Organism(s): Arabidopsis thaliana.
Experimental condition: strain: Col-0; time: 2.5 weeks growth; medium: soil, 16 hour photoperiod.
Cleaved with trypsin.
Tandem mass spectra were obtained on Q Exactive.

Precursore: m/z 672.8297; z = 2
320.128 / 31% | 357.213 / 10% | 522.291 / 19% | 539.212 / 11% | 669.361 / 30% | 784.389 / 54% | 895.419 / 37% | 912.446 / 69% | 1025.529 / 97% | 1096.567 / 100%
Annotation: {"y9": 1096.567, "y8": 1025.529, "y7": 912.446, "y6": 784.389, "y7-NH3": 895.419, "b3": 320.128, "y5": 669.361, "y4": 522.291, "internal DFFE": 539.212, "y3-H2O": 357.213}
Best match: M(ox)TALQDFFEVK
Probability correct: 99%
PTMs: oxidation on M1
Calculated monoisotopic mass: 1343.6431 Da
Matched intensity: 100%
Cleavages seen: 6 of 10
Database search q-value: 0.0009
Precursor neutral mass: 1343.645 Da